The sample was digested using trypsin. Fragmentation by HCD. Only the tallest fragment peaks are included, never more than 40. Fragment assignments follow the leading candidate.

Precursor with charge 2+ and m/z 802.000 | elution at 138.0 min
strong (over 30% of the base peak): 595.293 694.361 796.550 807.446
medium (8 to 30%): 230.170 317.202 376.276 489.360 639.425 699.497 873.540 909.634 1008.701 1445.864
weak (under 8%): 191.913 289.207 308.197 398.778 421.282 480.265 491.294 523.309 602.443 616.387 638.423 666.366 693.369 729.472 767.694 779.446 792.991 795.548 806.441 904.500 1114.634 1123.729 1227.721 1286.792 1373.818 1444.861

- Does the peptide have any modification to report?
  Yes, it is modified: a TMT 6/10/11-plex tag on the N-terminus and a TMT 6/10/11-plex tag on K10.

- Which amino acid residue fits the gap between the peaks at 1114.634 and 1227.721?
  The observed gap, 113.087, agrees with the residue mass of leucine or isoleucine (L/I), 113.084.

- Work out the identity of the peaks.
  376.276 → y1 +K(tmt)
489.360 → y2 +L
602.443 → y3 +L
699.497 → y4 +P
796.550 → y5 +P
398.778 → y5++
909.634 → y6 +L
1008.701 → y7 +V
1123.729 → y8 +D
1286.792 → y9 +Y
317.202 → b1 +(tmt)-S
480.265 → b2 +Y
595.293 → b3 +D
694.361 → b4 +V
807.446 → b5 +L
904.500 → b6 +P
1114.634 → b8 +PL
1227.721 → b9 +L
289.207 → a1
666.366 → a4
779.446 → a5
792.991 → precursor-H2O++
308.197 → LPP internal
421.282 → LPPL internal
230.170 → cleaved tag

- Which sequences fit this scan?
  (tmt)-SYDVLPPLLK(tmt)
ID confidence: almost certain

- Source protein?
  2,3-bisphosphoglycerate-dependent phosphoglycerate mutase (gpmA, A0A2A5L7N8), residues 116 to 125.

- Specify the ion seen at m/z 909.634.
  m/z 909.634, ion y6, the last 6 residues (LPPLLK), charge 1+.

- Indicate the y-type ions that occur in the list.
  y1, y2, y3, y4, y5, y6, y7, y8 and y9.

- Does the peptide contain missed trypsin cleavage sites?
  It has none.